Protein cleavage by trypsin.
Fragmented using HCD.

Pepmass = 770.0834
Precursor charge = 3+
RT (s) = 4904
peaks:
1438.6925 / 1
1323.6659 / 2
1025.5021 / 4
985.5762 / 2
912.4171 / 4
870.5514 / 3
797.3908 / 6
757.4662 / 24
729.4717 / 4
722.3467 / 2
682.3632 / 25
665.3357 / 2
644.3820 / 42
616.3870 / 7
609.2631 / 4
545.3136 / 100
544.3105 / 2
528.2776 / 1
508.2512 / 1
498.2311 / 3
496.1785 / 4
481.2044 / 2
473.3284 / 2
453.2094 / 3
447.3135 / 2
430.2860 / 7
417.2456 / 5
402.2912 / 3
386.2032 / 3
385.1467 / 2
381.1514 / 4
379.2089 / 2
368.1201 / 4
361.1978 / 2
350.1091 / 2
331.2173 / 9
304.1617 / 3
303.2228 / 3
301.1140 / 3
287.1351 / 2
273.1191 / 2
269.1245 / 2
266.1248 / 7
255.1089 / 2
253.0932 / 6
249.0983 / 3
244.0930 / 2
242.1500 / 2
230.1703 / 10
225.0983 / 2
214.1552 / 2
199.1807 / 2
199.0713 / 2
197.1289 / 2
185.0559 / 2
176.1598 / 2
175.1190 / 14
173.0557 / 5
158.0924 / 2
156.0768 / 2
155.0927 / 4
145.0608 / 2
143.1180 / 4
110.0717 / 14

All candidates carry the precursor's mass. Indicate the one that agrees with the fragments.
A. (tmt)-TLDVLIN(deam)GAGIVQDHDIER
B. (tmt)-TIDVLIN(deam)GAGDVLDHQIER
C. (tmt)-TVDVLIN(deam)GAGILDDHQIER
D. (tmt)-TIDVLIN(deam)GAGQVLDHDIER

The answer is C, (tmt)-TVDVLIN(deam)GAGILDDHQIER. Matched b and y ion counts: 5 for A, 7 for B, 16 for C and 4 for D.

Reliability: 0.98
Assignments: 110.0717 [immonium H], 145.0608 [N(deam)G-28 internal], 158.0924 [y1-17], 173.0557 [N(deam)G internal], 175.1190 [y1], 214.1552 [QI-28 internal], 225.0983 [DH-28 internal], 230.1703 [intact tag], 242.1500 [QI internal], 244.0930 [N(deam)GA internal], 253.0932 [DH internal], 266.1248 [HQ internal], 287.1351 [y2-17], 301.1140 [N(deam)GAG internal], 303.2228 [a1], 304.1617 [y2], 331.2173 [b1], 368.1201 [DDH internal], 379.2089 [HQI internal], 381.1514 [DHQ internal], 402.2912 [a2], 417.2456 [y3], 430.2860 [b2], 481.2044 [LDDH internal], 496.1785 [DDHQ internal], 508.2512 [HQIE internal], 528.2776 [y4-17], 545.3136 [b3], 616.3870 [a4], 644.3820 [b4], 665.3357 [y5-17], 682.3632 [y5], 729.4717 [a5], 757.4662 [b5], 797.3908 [y6], 870.5514 [b6], 912.4171 [y7], 985.5762 [b7], 1025.5021 [y8], 1323.6659 [y12], 1438.6925 [y13]